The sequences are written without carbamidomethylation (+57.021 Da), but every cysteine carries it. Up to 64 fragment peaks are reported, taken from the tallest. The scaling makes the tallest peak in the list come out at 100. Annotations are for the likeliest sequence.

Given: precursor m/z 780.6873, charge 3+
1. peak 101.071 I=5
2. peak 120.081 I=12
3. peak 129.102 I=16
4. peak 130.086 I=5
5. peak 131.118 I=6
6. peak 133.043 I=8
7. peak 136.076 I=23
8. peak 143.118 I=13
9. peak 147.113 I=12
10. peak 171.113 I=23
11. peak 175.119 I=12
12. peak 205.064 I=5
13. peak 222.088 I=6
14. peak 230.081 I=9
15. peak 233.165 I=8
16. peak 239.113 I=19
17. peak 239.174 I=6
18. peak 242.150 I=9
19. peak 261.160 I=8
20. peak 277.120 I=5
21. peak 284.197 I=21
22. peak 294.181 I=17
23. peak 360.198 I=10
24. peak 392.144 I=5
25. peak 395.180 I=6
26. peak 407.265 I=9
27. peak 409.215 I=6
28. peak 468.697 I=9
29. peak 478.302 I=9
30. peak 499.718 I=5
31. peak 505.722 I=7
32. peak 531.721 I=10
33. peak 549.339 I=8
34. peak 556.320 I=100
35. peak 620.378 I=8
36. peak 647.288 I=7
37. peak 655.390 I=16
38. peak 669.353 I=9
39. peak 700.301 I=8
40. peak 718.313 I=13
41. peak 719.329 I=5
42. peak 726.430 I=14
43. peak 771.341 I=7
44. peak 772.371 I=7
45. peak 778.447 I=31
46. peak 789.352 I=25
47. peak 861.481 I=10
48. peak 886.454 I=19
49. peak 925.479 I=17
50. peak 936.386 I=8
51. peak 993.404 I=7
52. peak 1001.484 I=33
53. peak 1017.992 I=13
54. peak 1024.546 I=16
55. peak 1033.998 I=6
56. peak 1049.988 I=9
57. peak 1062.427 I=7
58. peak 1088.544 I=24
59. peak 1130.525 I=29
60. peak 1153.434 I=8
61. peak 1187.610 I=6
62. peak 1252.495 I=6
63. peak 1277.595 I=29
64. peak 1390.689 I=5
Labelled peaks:
y1 +K 147.113
y2 +F 294.181
y3 +L 407.265
y4 +A 478.302
y5 +A 549.339
y6 +A 620.378
y8 +GT 778.447
y9 +M[Oxidation] 925.479
y10 +Y 1088.544
y11 +V 1187.610
b2 +TH 239.113
b7 718.313
b8 +A 789.352
b8²⁺ 395.180
b9 +M[Oxidation] 936.386
b9²⁺ 468.697
b10 +G 993.404
b11 +C 1153.434
y1-H2O 129.102
y1-NH3 130.086
y9-CH4SO 861.481
y10-CH4SO 1024.546
b7-H2O 700.301
b8-H2O 771.341
imm. F 120.081
imm. C(cam) 133.043
imm. Y 136.076
First choice: THSYGTAAM[Oxidation]GCVYM[Oxidation]GTAAALFK - near certain, 99%
Mods: oxidation on M9 and oxidation on M14
Chemical formula: C101H154N26O32S3
Calculated monoisotopic mass: 2339.0385 Da
Precursor error: +0.7 ppm
Intensity explained: 41%
Cleavages seen: 15 of 21
Taxon: Mus musculus
Measured neutral mass: 2339.040 Da
Order not fixed by the main ion series: T1-H2, S3-A7, G15-T16

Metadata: The sample was obtained from Mus musculus. Experimental condition: genotype: wild type; material: skeletal muscle; extract: integral membrane fraction (carbonate-extracted); time: adult. Digestion of the proteins employed trypsin.